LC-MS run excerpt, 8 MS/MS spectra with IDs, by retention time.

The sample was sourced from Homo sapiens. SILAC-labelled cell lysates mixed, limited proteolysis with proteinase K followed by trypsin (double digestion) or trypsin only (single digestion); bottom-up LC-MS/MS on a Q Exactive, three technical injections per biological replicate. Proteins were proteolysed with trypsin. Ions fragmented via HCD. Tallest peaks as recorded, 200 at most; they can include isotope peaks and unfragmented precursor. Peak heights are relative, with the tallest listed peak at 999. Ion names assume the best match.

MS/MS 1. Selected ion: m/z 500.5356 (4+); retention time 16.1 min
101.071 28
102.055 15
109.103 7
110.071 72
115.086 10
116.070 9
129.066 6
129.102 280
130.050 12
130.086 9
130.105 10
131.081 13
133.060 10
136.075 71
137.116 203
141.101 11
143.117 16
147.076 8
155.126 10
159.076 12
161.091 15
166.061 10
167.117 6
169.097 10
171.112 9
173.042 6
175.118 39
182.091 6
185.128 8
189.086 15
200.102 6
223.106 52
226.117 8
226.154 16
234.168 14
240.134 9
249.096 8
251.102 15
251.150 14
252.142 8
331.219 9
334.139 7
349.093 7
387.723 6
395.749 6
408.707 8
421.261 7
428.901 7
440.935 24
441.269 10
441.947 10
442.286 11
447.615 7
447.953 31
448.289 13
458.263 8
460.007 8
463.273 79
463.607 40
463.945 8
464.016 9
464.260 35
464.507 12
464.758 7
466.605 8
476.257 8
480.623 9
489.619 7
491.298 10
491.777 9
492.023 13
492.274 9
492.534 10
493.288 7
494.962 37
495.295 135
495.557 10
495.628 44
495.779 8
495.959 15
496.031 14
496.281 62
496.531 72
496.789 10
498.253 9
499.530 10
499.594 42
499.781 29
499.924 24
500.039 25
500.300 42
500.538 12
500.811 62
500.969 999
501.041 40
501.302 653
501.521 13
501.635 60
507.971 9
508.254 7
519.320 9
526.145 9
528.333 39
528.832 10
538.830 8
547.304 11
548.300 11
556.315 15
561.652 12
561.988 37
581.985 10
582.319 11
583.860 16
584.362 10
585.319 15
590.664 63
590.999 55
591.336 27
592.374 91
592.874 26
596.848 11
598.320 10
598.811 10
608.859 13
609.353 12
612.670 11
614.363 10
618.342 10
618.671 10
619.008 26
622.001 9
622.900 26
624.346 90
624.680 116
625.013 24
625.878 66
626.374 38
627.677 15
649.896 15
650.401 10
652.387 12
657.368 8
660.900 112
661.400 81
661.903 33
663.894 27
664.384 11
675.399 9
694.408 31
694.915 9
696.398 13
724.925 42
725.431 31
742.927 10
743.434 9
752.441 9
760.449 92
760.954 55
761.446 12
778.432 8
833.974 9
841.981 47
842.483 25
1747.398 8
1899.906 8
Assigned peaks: 528.333: y(8)²⁺, 592.374: y(9)²⁺, 660.900: y(10)²⁺, 440.935: y(10)³⁺, 724.925: y(11)²⁺, 760.449: y(12)²⁺, 841.981: y(13)²⁺, 561.652: y(13)³⁺, 590.664: y(14)³⁺, 624.346: y(15)³⁺, 408.707: b(7)²⁺, 618.342: b(15)³⁺, 129.102: y(1)-H2O, 130.086: y(1)-NH3, 583.860: y(9)-NH3²⁺, 652.387: y(10)-NH3²⁺, 496.031: parent-H2O⁴⁺, 496.281: parent-NH3⁴⁺, 500.538: parent⁴⁺, 101.071: imm Q, 110.071: imm H, 136.075: imm Y, 130.105: y(1)-H2O isotope, 441.269: y(10)³⁺ isotope, 496.531: parent-NH3⁴⁺ isotope, 528.832: y(8)²⁺ isotope, 584.362: y(9)-NH3²⁺ isotope, 590.999: y(14)³⁺ isotope, 591.336: y(14)³⁺ 2nd isotope, 592.874: y(9)²⁺ isotope, 624.680: y(15)³⁺ isotope, 625.013: y(15)³⁺ 2nd isotope, 661.400: y(10)²⁺ isotope, 661.903: y(10)²⁺ 2nd isotope, 725.431: y(11)²⁺ isotope, 760.954: y(12)²⁺ isotope, 842.483: y(13)²⁺ isotope
Putative peptide: KTSYAQHQQVRQIRKK
P(correct): 99%
Intensity explained: 31%
Source protein: Small ribosomal subunit protein eS1 (RPS3A, P61247)
Position in protein: 152-167
Neutral mass: 1998.113 Da

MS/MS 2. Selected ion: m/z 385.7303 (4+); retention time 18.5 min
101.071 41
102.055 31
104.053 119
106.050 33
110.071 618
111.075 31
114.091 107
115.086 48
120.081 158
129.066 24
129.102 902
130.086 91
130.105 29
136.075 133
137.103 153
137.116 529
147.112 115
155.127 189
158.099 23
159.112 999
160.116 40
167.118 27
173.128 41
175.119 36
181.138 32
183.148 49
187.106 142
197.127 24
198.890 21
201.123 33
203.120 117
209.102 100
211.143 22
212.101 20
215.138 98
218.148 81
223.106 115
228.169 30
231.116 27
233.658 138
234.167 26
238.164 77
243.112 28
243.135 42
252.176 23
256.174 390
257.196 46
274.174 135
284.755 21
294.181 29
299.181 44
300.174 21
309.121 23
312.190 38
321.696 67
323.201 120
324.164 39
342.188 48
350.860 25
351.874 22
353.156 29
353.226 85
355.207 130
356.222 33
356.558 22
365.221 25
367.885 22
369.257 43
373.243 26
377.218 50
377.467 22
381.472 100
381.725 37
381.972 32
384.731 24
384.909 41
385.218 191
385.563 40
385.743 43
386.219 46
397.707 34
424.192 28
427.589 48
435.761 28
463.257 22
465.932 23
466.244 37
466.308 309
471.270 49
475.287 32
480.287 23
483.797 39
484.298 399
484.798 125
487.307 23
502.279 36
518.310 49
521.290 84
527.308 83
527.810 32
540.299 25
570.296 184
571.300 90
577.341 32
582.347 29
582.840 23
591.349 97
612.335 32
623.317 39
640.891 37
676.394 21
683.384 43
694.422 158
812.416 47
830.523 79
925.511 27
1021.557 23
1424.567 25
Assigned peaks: 147.112: y(1), 218.148: y(2), 355.207: y(3), 570.296: y(5), 683.384: y(6), 812.416: y(7), 925.511: y(8), 463.257: y(8)²⁺, 527.308: y(9)²⁺, 351.874: y(9)³⁺, 591.349: y(10)²⁺, 640.891: y(11)²⁺, 427.589: y(11)³⁺, 471.270: y(12)³⁺, 487.307: b(4), 353.226: b(9)³⁺, 129.102: y(1)-H2O, 130.086: y(1)-NH3, 201.123: y(2)-NH3, 466.244: y(4)-NH3, 397.707: y(7)-H2O²⁺, 518.310: y(9)-H2O²⁺, 582.347: y(10)-H2O²⁺, 582.840: y(10)-NH3²⁺, 243.112: b(2)-NH3, 342.188: b(3)-NH3, 381.472: parent-NH3⁴⁺, 353.156: int SQH, 424.192: int SQHA, 101.071: imm Q, 102.055: imm E, 104.053: imm M, 110.071: imm H, 111.075: imm H isotope, 130.105: y(1)-H2O isotope, 381.725: parent-NH3⁴⁺ isotope, 381.972: parent-NH3⁴⁺ 2nd isotope, 527.810: y(9)²⁺ isotope, 571.300: y(5) isotope
Putative peptide: KMVKKIEISQHAK
P(correct): 99%
Intensity explained: 35%
Source protein: Large ribosomal subunit protein eL43 (RPL37A, P61513)
Position in protein: 24-36
Neutral mass: 1538.892 Da

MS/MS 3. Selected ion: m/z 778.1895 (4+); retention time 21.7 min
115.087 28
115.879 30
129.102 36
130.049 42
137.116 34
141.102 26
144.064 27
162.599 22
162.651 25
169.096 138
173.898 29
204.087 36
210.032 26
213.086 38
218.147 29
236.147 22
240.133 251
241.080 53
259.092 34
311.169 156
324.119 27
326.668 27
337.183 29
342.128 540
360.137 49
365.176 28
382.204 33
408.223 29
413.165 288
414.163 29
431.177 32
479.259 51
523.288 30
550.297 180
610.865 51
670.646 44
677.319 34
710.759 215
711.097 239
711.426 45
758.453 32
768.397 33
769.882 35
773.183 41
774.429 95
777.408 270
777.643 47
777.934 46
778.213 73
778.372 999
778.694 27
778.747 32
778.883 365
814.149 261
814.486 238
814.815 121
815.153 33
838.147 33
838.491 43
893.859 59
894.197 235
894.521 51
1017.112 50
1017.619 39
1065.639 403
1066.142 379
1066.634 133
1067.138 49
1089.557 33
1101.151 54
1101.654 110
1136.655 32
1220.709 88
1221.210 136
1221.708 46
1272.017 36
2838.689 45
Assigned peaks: 1017.112: y(20)²⁺, 1065.639: y(21)²⁺, 710.759: y(21)³⁺, 1101.151: y(22)²⁺, 1220.709: y(25)²⁺, 814.149: y(25)³⁺, 893.859: y(28)³⁺, 130.049: b(1), 259.092: b(2), 360.137: b(3), 431.177: b(4), 241.080: b(2)-H2O, 342.128: b(3)-H2O, 413.165: b(4)-H2O, 141.102: int AP-CO, 169.096: int AP, 240.133: int APA, 311.169: int APAA, 337.183: int PAAP, 408.223: int PAAPA, 479.259: int PAAPAA, 711.097: y(21)³⁺ isotope, 711.426: y(21)³⁺ 2nd isotope, 814.486: y(25)³⁺ isotope, 814.815: y(25)³⁺ 2nd isotope, 815.153: y(25)³⁺ 3rd isotope, 1017.619: y(20)²⁺ isotope, 1066.142: y(21)²⁺ isotope, 1101.654: y(22)²⁺ isotope, 1221.210: y(25)²⁺ isotope, 1221.708: y(25)²⁺ 2nd isotope
Putative peptide: (+42.01)-SETAPAAPAAAPPAEKAPVKKKAAKKAGGTPR
P(correct): 90%
Intensity explained: 54%
Source protein: Histone H1.2 (H1-2, P16403)
Position in protein: 2-33
Neutral mass: 3108.729 Da

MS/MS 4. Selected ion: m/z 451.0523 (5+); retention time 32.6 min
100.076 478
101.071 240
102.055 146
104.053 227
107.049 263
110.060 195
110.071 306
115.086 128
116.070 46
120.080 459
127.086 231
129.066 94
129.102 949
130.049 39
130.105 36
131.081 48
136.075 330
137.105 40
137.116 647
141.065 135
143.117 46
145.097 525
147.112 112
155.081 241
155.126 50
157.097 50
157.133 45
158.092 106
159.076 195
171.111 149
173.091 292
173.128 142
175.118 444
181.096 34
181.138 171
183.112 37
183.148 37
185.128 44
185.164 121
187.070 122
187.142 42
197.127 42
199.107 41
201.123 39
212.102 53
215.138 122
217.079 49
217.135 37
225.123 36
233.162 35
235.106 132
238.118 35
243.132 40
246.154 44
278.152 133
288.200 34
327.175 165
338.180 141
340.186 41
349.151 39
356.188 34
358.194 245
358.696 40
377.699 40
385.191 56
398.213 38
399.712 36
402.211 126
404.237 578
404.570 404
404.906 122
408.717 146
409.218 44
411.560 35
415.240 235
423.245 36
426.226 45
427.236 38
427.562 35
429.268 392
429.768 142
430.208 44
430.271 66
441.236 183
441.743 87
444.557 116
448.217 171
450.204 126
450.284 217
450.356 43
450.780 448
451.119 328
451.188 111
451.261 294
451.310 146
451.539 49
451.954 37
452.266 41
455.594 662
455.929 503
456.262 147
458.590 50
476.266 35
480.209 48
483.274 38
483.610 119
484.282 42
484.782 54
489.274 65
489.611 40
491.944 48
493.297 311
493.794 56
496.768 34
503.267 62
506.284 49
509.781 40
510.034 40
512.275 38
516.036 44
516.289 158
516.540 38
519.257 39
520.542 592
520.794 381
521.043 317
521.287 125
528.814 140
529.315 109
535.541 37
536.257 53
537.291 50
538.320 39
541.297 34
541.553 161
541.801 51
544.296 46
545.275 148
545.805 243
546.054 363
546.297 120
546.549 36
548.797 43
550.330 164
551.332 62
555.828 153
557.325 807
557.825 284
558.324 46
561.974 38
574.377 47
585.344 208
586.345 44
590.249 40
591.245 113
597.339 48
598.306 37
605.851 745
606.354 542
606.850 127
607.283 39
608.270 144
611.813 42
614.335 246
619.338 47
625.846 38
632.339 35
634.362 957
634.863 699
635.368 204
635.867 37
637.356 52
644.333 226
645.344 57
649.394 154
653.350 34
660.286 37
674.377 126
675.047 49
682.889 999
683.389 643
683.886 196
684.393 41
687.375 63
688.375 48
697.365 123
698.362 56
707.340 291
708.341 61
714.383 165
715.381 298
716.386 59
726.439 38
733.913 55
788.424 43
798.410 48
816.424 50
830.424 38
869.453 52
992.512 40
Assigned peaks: 175.118: y(1), 246.154: y(2), 429.268: y(8)²⁺, 493.297: y(9)²⁺, 528.814: y(10)²⁺, 557.325: y(11)²⁺, 605.851: y(12)²⁺, 404.237: y(12)³⁺, 634.362: y(13)²⁺, 423.245: y(13)³⁺, 682.889: y(14)²⁺, 455.594: y(14)³⁺, 489.274: y(15)³⁺, 173.091: b(2), 598.306: b(13)²⁺, 158.092: y(1)-NH3, 484.782: y(9)-NH3²⁺, 597.339: y(12)-NH3²⁺, 625.846: y(13)-NH3²⁺, 674.377: y(14)-NH3²⁺, 155.081: b(2)-H2O, 212.102: b(3)-H2O, 869.453: b(9)-H2O, 145.097: a(2), 385.191: int GGNR, 101.071: imm Q, 404.570: y(12)³⁺ isotope, 404.906: y(12)³⁺ 2nd isotope, 429.768: y(8)²⁺ isotope, 430.271: y(8)²⁺ 2nd isotope, 455.929: y(14)³⁺ isotope, 456.262: y(14)³⁺ 2nd isotope, 489.611: y(15)³⁺ isotope, 493.794: y(9)²⁺ isotope, 529.315: y(10)²⁺ isotope, 557.825: y(11)²⁺ isotope, 558.324: y(11)²⁺ 2nd isotope, 606.354: y(12)²⁺ isotope, 606.850: y(12)²⁺ 2nd isotope, 634.863: y(13)²⁺ isotope, 635.368: y(13)²⁺ 2nd isotope, 635.867: y(13)²⁺ 3rd isotope, 683.389: y(14)²⁺ isotope, 683.886: y(14)²⁺ 2nd isotope, 684.393: y(14)²⁺ 3rd isotope
Putative peptide: ATGGNRTKTPGPGAQSALRALAR
P(correct): 90%
Intensity explained: 41%
Source protein: Small ribosomal subunit protein uS11 (RPS14, P62263)
Position in protein: 99-121
Neutral mass: 2250.225 Da

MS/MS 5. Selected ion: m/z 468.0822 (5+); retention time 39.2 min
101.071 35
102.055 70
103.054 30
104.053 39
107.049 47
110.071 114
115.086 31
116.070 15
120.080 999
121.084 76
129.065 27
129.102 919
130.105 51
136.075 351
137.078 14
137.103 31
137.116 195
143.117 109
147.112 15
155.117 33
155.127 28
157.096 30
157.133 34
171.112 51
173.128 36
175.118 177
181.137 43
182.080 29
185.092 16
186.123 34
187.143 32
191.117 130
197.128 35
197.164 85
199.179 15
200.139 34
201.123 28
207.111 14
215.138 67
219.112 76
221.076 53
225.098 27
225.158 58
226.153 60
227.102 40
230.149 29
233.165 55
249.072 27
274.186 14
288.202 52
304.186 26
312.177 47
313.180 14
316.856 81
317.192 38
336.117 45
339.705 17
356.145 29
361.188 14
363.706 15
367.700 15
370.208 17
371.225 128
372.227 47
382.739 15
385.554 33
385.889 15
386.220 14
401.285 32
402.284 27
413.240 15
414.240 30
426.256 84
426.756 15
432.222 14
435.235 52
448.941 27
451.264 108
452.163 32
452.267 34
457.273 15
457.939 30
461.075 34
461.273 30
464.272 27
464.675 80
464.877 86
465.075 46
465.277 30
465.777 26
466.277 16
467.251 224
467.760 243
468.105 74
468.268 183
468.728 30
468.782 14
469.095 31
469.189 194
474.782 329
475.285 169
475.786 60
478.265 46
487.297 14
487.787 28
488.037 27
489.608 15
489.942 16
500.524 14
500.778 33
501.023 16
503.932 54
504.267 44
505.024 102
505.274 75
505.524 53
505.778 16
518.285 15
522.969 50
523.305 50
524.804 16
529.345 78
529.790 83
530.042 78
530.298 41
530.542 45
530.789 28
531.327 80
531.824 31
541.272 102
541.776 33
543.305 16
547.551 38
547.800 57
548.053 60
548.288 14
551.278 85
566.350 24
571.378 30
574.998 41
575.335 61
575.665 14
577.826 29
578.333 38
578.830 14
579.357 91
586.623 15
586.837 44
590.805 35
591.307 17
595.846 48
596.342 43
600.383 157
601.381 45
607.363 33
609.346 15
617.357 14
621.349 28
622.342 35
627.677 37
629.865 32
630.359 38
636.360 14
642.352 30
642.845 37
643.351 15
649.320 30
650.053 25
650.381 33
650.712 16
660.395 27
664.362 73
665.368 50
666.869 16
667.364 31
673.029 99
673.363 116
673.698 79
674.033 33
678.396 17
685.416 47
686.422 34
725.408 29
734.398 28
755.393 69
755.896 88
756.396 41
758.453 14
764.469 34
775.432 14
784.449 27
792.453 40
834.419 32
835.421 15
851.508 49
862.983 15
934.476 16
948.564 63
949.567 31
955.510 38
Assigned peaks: 175.118: y(1), 288.202: y(2), 451.264: y(3), 579.357: y(4), 764.469: y(6), 382.739: y(6)²⁺, 851.508: y(7), 426.256: y(7)²⁺, 948.564: y(8), 474.782: y(8)²⁺, 316.856: y(8)³⁺, 531.327: y(9)²⁺, 595.846: y(10)²⁺, 522.969: y(13)³⁺, 574.998: y(15)³⁺, 650.053: y(17)³⁺, 586.837: y(10)-H2O²⁺, 775.432: y(13)-NH3²⁺, 225.158: b(2)-NH3, 186.123: b(3)-H2O²⁺, 629.865: b(11)-NH3²⁺, 464.675: parent-NH3⁵⁺, 370.208: int PSGK, 371.225: int KEL, 630.359: int PKGVFT, 102.055: imm E, 120.080: imm F, 136.075: imm Y, 121.084: imm F isotope, 137.078: imm Y isotope, 317.192: y(8)³⁺ isotope, 372.227: int KEL isotope, 426.756: y(7)²⁺ isotope, 452.267: y(3) isotope, 464.877: parent-NH3⁵⁺ isotope, 465.075: parent-NH3⁵⁺ 2nd isotope, 465.277: parent-NH3⁵⁺ 3rd isotope, 475.285: y(8)²⁺ isotope, 475.786: y(8)²⁺ 2nd isotope, 523.305: y(13)³⁺ isotope, 531.824: y(9)²⁺ isotope, 575.335: y(15)³⁺ isotope, 575.665: y(15)³⁺ 2nd isotope, 650.381: y(17)³⁺ isotope, 650.712: y(17)³⁺ 2nd isotope, 949.567: y(8) isotope
Putative peptide: KLFPKGVFTKELPSGKKYLR
P(correct): 99%
Intensity explained: 35%
Source protein: Peroxiredoxin-6 (PRDX6, P30041)
Position in protein: 200-219
Neutral mass: 2335.375 Da

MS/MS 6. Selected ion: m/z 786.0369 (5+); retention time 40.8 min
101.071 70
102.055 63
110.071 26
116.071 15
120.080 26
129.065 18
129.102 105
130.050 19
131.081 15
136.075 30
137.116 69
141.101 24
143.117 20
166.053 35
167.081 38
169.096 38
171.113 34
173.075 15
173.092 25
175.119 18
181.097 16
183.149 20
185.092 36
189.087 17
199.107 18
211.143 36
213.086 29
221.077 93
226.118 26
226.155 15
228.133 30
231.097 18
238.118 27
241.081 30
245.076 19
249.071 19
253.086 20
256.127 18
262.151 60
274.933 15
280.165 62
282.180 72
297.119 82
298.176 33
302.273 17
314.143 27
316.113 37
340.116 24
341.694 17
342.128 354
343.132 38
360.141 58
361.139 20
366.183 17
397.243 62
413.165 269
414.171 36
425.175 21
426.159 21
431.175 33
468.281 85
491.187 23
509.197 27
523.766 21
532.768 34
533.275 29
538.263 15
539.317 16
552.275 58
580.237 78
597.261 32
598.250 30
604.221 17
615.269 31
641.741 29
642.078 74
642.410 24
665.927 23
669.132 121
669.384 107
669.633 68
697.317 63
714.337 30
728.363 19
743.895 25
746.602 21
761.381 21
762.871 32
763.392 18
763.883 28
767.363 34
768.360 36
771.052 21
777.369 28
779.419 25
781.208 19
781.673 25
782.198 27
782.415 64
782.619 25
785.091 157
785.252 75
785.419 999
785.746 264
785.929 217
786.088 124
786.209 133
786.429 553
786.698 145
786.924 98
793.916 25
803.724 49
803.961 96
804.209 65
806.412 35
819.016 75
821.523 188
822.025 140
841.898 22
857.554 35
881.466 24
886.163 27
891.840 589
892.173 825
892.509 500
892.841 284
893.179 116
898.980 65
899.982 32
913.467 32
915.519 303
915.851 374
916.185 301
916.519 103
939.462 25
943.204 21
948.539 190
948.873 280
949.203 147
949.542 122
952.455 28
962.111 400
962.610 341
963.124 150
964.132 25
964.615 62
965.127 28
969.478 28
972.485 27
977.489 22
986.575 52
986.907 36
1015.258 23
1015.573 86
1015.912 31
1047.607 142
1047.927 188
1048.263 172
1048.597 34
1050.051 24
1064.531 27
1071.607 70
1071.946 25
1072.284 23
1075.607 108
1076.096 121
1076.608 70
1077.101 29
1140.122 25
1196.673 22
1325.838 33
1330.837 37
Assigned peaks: 175.119: y(1), 793.916: y(15)²⁺, 898.980: y(17)²⁺, 1075.607: y(20)²⁺, 1196.673: y(22)²⁺, 891.840: y(25)³⁺, 915.519: y(26)³⁺, 1015.258: y(29)³⁺, 1047.607: y(30)³⁺, 314.143: b(3), 615.269: b(6), 714.337: b(7), 969.478: b(10), 948.539: b(29)³⁺, 297.119: b(3)-NH3, 425.175: b(4)-H2O, 426.159: b(4)-NH3, 597.261: b(6)-H2O, 598.250: b(6)-NH3, 697.317: b(7)-NH3, 767.363: b(8)-H2O, 768.360: b(8)-NH3, 952.455: b(10)-NH3, 1064.531: b(11)-H2O, 101.071: a(1), 238.118: int APS-H2O, 256.127: int APS, 280.165: int PSL-H2O, 282.180: int PAL, 298.176: int PSL, 397.243: int PSLV, 468.281: int PSLVA, 102.055: imm E, 892.173: y(25)³⁺ isotope, 892.509: y(25)³⁺ 2nd isotope, 892.841: y(25)³⁺ 3rd isotope, 915.851: y(26)³⁺ isotope, 916.185: y(26)³⁺ 2nd isotope, 916.519: y(26)³⁺ 3rd isotope, 948.873: b(29)³⁺ isotope, 949.203: b(29)³⁺ 2nd isotope, 949.542: b(29)³⁺ 3rd isotope
Putative peptide: QGQETAVAPSLVAPALNKPKKPLTSSSAAPQRPISTQR with an M+1 precursor
P(correct): 90%
Intensity explained: 37%
Source protein: Microtubule-associated protein RP/EB family member 1 (MAPRE1, Q15691)
Position in protein: 131-168
Neutral mass: 3925.148 Da (M+1 peak)

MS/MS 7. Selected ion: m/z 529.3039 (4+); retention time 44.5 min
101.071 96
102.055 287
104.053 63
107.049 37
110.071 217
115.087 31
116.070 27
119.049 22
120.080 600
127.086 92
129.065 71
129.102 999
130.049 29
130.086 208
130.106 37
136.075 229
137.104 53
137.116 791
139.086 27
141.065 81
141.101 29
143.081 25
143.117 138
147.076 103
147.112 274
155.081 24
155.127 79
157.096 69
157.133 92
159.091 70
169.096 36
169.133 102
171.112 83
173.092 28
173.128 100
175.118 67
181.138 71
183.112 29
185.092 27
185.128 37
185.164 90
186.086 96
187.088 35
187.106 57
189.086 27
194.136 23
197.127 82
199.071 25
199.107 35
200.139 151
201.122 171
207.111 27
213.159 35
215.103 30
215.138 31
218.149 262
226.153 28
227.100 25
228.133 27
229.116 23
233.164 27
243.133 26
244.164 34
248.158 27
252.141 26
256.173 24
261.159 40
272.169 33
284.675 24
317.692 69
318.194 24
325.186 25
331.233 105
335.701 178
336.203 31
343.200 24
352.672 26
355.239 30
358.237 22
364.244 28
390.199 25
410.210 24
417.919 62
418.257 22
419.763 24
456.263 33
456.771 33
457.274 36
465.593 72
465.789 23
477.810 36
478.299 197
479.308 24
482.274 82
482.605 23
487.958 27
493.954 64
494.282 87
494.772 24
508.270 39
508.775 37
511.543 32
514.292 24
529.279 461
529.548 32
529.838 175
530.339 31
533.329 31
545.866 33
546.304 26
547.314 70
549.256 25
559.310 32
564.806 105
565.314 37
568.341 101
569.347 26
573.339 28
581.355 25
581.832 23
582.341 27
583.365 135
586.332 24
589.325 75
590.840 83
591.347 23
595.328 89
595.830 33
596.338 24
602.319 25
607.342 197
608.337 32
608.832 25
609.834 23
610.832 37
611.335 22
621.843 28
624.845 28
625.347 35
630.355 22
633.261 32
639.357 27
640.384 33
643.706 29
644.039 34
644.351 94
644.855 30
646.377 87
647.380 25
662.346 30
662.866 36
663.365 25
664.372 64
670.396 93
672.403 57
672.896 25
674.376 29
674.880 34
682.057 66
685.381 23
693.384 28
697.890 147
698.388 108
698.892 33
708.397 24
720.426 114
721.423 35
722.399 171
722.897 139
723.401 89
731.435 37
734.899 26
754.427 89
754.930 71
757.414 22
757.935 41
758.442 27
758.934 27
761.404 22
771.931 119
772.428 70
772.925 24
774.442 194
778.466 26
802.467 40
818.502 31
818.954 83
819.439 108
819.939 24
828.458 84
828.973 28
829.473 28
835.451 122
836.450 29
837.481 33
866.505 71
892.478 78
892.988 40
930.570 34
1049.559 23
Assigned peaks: 147.112: y(1), 218.149: y(2), 331.233: y(3), 478.299: y(4), 607.342: y(5), 720.426: y(6), 835.451: y(7), 1049.559: y(9), 589.325: y(10)²⁺, 624.845: y(11)²⁺, 674.376: y(12)²⁺, 482.274: y(13)³⁺, 643.706: y(17)³⁺, 511.543: y(18)⁴⁺, 186.086: b(2), 583.365: b(5), 670.396: b(6), 335.701: b(6)²⁺, 533.329: b(10)²⁺, 590.840: b(11)²⁺, 697.890: b(13)²⁺, 465.593: b(13)³⁺, 754.427: b(14)²⁺, 818.954: b(15)²⁺, 546.304: b(15)³⁺, 892.478: b(16)²⁺, 595.328: b(16)³⁺, 129.102: y(1)-H2O, 130.086: y(1)-NH3, 200.139: y(2)-H2O, 201.122: y(2)-NH3, 757.414: y(14)-H2O²⁺, 581.832: b(11)-H2O²⁺, 390.199: int LEF, 102.055: imm E, 120.080: imm F, 130.106: y(1)-H2O isotope, 336.203: b(6)²⁺ isotope, 479.308: y(4) isotope, 482.605: y(13)³⁺ isotope, 591.347: b(11)²⁺ isotope, 625.347: y(11)²⁺ isotope, 644.039: y(17)³⁺ isotope, 674.880: y(12)²⁺ isotope, 698.388: b(13)²⁺ isotope, 698.892: b(13)²⁺ 2nd isotope, 721.423: y(6) isotope, 754.930: b(14)²⁺ isotope, 836.450: y(7) isotope
Putative peptide: ANLRKSPVAKDVDLEFLAK
P(correct): 99%
Intensity explained: 40%
Source protein: Transitional endoplasmic reticulum ATPase (VCP, P55072)
Position in protein: 659-677
Neutral mass: 2113.186 Da

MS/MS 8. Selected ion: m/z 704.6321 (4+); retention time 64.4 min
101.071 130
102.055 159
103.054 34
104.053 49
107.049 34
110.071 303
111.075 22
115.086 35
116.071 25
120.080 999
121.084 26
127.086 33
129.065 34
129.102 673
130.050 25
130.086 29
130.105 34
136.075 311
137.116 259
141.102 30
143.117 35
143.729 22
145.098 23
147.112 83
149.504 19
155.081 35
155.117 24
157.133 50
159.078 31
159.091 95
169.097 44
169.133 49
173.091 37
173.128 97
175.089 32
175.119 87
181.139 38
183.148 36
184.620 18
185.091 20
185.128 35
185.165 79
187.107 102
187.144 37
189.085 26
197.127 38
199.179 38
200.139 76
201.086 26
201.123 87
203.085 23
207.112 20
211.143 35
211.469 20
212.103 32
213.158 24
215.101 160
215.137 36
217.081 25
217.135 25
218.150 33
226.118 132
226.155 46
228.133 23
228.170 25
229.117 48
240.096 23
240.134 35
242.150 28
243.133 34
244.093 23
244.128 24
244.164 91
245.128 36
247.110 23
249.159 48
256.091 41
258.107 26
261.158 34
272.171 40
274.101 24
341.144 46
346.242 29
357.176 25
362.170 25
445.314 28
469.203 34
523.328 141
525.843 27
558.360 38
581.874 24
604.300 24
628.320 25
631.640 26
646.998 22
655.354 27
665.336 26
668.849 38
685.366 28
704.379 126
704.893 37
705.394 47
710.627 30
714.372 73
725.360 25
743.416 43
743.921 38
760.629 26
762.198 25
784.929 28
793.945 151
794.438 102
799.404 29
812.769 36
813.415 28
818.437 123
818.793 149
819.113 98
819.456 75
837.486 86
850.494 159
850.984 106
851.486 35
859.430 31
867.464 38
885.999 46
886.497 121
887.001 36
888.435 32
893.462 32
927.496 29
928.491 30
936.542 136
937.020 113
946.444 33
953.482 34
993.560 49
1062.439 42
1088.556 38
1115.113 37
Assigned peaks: 147.112: y(1), 218.150: y(2), 346.242: y(3), 445.314: y(4), 743.416: y(14)²⁺, 793.945: y(15)²⁺, 850.494: y(16)²⁺, 885.999: y(17)²⁺, 936.542: y(18)²⁺, 818.437: y(23)³⁺, 867.464: y(24)³⁺, 215.101: b(2), 362.170: b(3), 129.102: y(1)-H2O, 130.086: y(1)-NH3, 200.139: y(2)-H2O, 201.123: y(2)-NH3, 784.929: y(15)-H2O²⁺, 187.107: a(2), 704.379: parent⁴⁺, 240.096: int EAG-H2O, 258.107: int EAG, 341.144: int PQD, 357.176: int DQL, 469.203: int PQDQ, 101.071: imm Q, 102.055: imm E, 120.080: imm F, 121.084: imm F isotope, 130.105: y(1)-H2O isotope, 743.921: y(14)²⁺ isotope, 886.497: y(17)²⁺ isotope, 887.001: y(17)²⁺ 2nd isotope
Putative peptide: VDFPQDQLTALTGRIQEAGTEVVKAK with an M+1 precursor
P(correct): 90%
Intensity explained: 43%
Source protein: Malate dehydrogenase, mitochondrial (MDH2, P40926)
Position in protein: 216-241
Neutral mass: 2814.499 Da (M+1 peak)